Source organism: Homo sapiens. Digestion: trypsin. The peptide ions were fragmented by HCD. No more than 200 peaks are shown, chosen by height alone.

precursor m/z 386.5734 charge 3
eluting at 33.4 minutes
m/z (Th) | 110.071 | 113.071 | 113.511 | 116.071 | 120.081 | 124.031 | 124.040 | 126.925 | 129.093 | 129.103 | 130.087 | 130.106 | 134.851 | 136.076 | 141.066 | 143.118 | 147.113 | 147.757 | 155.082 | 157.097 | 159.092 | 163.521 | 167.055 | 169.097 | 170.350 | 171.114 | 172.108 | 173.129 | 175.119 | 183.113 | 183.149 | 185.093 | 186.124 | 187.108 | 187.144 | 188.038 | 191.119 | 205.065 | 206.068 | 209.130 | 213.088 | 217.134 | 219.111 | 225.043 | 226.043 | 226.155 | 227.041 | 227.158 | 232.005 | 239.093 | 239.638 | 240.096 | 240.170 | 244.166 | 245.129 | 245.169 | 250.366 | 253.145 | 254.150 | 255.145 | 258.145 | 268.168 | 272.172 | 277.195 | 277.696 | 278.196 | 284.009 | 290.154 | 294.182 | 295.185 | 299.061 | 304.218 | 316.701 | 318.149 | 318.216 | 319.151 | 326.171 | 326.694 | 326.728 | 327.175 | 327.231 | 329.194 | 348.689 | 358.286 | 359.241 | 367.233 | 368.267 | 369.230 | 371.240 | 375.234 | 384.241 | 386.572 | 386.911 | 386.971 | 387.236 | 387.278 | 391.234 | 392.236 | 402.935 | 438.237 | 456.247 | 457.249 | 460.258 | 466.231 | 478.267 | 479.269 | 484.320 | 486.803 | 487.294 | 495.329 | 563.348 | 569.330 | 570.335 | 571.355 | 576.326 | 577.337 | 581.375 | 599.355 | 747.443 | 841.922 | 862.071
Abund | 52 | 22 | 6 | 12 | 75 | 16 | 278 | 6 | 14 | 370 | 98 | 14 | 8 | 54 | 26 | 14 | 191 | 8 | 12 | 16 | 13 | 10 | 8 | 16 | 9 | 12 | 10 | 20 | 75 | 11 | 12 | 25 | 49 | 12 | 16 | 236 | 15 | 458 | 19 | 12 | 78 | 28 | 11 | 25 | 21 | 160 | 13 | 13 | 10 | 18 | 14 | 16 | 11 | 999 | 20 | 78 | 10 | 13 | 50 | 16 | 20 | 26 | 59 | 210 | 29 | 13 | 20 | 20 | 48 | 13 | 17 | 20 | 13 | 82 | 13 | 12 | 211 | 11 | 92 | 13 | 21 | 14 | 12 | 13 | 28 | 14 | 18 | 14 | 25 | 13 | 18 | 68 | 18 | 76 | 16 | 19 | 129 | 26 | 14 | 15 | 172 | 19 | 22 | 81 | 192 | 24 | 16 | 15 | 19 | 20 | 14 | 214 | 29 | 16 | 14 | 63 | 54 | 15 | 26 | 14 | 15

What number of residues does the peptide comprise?
Residues: 11.

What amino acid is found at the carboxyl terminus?
Lysine, i.e. K.

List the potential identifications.
GKKPGIVSPFK
Probability correct: 0.99

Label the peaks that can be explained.
147.113 y1+, 294.182 y2+, 391.234 y3+, 478.267 y4+, 239.638 y4++, 577.337 y5+, 747.443 y7+, 486.803 y9++, 186.124 b2+, 581.375 b6+, 384.241 b8++, 129.103 y1-H2O+, 130.087 y1-NH3+, 460.258 y4-H2O+, 169.097 b2-NH3+, 375.234 b8-H2O++, 386.572 parent+++, 120.081 immonium F, 130.106 y1-H2O+ iso1, 295.185 y2+ iso1, 392.236 y3+ iso1, 479.269 y4+ iso1

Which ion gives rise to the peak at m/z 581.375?
The signal at m/z 581.375 is annotated b6+: the first 6 residues (GKKPGI), charge 1+.